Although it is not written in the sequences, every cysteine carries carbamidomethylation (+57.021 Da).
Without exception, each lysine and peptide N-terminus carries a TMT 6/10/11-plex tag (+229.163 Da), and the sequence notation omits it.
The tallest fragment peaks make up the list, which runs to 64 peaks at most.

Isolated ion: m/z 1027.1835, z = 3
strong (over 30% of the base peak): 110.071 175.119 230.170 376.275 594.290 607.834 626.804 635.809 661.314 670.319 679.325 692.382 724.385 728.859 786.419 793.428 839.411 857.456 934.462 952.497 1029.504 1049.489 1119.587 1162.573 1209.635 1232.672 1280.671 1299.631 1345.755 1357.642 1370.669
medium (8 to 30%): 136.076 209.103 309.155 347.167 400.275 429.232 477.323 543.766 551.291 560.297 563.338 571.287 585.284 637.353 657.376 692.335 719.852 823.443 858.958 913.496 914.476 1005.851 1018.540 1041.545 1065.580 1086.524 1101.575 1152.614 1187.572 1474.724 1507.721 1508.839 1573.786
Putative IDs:
* GIYETPAGTILYHAHLDIEAFTM(ox)DR [very strong, 99%]
Modified residues: oxidation on M23
Chemical formula: C136[13C]4H212N33[15N]O42S
Calculated monoisotopic mass: 3078.5324 Da
Error: -1.2 ppm
Share of listed intensity explained: 40%
Bond coverage: 12 of 24
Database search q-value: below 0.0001
Protein: Argininosuccinate synthase (Ass1, P16460)
Location: 280-304
Protein's organism: Mus musculus
Peak identities: 175.119 y1+, 400.275 b2+, 563.338 b3+, 692.382 b4+, 793.428 b5+, 1018.540 b8+, 1119.587 b9+, 1232.672 b10+, 1345.755 b11+, 823.443 b13++, 858.958 b14++, 1041.545 b17++, 692.335 y6-CH4SO+, 934.462 y8-CH4SO+, 1049.489 y9-CH4SO+, 1162.573 y10-CH4SO+, 1299.631 y11-CH4SO+, 1370.669 y12-CH4SO+, 1507.721 y13-CH4SO+, 1086.524 y19-H2O++, 1101.575 b9-H2O+, 1005.851 parent-CH4SO+++, 110.071 immonium H, 136.076 immonium Y, 230.170 intact tag

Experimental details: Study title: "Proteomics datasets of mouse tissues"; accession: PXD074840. Taxonomy: Mus musculus. Recorded for this sample: strain: C57BL/6N; sex: male and female mixed in TMT set. enzyme=trypsin. Acquisition details: instrument Orbitrap Exploris 240, fragmentation HCD.